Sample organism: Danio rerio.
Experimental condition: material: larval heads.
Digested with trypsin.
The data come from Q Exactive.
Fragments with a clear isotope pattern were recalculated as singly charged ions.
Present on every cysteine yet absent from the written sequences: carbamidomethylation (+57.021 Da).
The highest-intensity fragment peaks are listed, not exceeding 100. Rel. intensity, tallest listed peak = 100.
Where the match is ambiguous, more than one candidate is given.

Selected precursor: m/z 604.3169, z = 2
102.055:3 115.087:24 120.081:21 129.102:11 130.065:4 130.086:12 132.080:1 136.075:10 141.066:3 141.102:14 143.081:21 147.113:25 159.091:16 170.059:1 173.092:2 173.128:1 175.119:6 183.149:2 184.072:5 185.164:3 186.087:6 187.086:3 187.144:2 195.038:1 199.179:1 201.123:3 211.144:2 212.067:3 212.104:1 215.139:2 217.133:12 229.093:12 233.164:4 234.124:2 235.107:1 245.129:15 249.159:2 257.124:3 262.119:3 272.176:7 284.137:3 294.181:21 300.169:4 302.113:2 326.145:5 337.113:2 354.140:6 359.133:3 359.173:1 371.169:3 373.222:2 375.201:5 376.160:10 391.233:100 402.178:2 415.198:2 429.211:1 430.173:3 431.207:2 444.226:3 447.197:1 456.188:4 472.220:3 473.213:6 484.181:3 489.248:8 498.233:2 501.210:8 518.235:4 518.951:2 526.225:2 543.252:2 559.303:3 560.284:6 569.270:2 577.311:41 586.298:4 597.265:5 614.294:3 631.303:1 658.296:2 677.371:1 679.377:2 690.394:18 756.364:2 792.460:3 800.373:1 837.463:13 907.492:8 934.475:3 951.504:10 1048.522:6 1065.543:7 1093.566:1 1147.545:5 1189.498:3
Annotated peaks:
  115.087 a2+
  120.081 immonium F
  129.102 y1-H2O+
  130.086 y1-NH3+
  143.081 b2+
  147.113 y1+
  159.091 immonium W
  186.087 int AN
  217.133 int PF-CO
  229.093 int NN
  234.124 int NF-CO
  245.129 int PF
  257.124 b3+
  262.119 int NF
  272.176 int LW-CO
  284.137 int WP
  294.181 y2+
  300.169 int LW
  354.140 b4-NH3+
  371.169 b4+
  373.222 y3-H2O+
  375.201 int NFL
  376.160 int NNF
  391.233 y3+
  431.207 int WPF
  447.197 int ANNF
  489.248 int NNFL
  501.210 b5-NH3+
  518.235 b5+
  559.303 y4-H2O+
  560.284 y4-NH3+
  577.311 y4+
  614.294 b6-NH3+
  690.394 y5+
  800.373 b7-NH3+
  837.463 y6+
  934.475 y7-NH3+
  951.504 y7+
  1048.522 y8-NH3+
  1065.543 y8+
Best hit: AANNFLWPFK (99%)
Modifications: none
Molecular formula: C60H82N14O13
Calculated mass: 1206.6186 Da
Error: +0.6 ppm
Backbone bonds with an ion: 8 of 9
Source protein: Large ribosomal subunit protein uL30 (rpl7, Q6Q417)
Species: Danio rerio
Observed mass: 1206.619 Da
Order taken from the database: none